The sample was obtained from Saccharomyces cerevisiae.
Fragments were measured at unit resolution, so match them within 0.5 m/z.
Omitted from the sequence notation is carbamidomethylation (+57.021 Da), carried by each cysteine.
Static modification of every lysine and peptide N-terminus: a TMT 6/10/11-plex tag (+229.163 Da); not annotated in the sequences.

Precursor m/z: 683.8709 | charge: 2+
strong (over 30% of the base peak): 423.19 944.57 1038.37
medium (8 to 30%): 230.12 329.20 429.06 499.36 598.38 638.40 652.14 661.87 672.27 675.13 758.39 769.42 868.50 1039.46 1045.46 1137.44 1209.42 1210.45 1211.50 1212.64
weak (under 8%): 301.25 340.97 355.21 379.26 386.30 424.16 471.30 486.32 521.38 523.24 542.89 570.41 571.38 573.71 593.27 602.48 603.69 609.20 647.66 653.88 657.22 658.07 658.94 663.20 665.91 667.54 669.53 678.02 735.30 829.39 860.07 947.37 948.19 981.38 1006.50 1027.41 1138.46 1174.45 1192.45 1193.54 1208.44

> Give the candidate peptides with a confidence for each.
* VGLVCADTFR	99%

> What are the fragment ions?
a1 (301.25); b1 (329.20); b2 (386.30); y3 (423.19); y3 iso1 (424.16); a3 (471.30); b3 (499.36); a4 (570.41); b4 (598.38); y5 (609.20); parent-H2O++ (675.13); b5 (758.39); y6 (769.42); b6 (829.39); y7 (868.50); b7 (944.57); y8 (981.38); b8-H2O (1027.41); y9 (1038.37); y9 iso1 (1039.46); b8 (1045.46); b9-H2O (1174.45); b9 (1192.45); b9 iso1 (1193.54)

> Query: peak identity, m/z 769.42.
The peak at m/z 769.42 is the ion y6, which here means the last 6 residues (CADTFR), charge 1+.